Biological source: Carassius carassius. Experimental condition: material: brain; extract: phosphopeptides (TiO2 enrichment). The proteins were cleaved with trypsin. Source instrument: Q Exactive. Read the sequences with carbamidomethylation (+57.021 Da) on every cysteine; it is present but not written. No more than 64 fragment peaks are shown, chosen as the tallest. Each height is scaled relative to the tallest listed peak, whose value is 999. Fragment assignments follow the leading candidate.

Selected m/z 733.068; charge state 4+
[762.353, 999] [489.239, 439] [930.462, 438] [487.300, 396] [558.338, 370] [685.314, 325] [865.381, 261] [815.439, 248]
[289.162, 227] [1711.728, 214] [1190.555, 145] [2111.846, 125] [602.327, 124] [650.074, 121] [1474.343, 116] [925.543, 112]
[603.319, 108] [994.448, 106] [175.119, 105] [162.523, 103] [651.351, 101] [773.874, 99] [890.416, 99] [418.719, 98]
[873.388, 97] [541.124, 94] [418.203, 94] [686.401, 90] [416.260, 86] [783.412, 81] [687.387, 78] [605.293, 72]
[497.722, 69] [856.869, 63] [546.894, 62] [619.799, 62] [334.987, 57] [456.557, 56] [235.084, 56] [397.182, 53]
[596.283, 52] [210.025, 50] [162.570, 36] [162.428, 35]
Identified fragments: 175.119 (y1+ +R); 289.162 (y2+ +N); 418.203 (y3+ +E); 489.239 (y4+ +A); 602.327 (y5+ +I); 762.353 (y6+ +C); 890.416 (y7+ +Q); 994.448 (b8+); 497.722 (b8++); 865.381 (b15++); 873.388 (y7-NH3+); 235.084 (b2-NH3+); 1190.555 (b10-H2O+); 596.283 (b10-NH3++); 1711.728 (b15-H2O+); 856.869 (b15-NH3++)
Proposed sequence: NHELHFTDLTFDDSGM[Oxidation]YQCIAENR (90%)
Elemental formula: C124H181N35O44S2
Bonds covered: 9 of 23
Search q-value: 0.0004
Protein match: Contactin-1a-like (LOC113067142, A0A6P6MF91)
Location: 387-410